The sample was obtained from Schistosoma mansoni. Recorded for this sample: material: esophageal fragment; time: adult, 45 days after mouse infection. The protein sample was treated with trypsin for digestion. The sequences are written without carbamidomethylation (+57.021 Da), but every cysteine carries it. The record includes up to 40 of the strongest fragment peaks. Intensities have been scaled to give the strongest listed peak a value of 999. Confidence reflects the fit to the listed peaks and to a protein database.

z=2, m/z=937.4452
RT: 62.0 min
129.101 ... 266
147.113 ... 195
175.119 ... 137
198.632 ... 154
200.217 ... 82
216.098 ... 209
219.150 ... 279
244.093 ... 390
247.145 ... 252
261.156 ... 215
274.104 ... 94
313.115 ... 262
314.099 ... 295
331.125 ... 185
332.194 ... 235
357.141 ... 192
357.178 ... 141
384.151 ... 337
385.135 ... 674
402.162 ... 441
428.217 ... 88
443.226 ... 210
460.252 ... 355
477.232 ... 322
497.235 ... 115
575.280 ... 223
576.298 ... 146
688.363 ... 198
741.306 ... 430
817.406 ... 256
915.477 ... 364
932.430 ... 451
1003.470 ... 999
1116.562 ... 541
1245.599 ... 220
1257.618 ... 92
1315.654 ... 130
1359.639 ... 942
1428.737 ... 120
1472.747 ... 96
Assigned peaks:
129.101: y1-H2O
147.113: y1
216.098: b2
244.093: internal-NE
261.156: y2
274.104: internal-SDA
313.115: b3-H2O
314.099: b3-NH3
331.125: b3
332.194: y3
357.178: internal-INE
384.151: b4-H2O
385.135: b4-NH3
402.162: b4
428.217: internal-AINE
443.226: y4-NH3
460.252: y4
497.235: b5-H2O
575.280: y5
688.363: y6
741.306: b7-NH3
817.406: y7
932.430: y8
1003.470: y9
1116.562: y10
1245.599: y11
1359.639: y12
Best candidate: QSDAINELADQ[Deamidated]LDQANK [99%]
Chemical formula: C76H124N22O33 | Calculated mass: 1872.8701 Da | Precursor error: +3.1 ppm | Stretches of unproven order: Q1-S2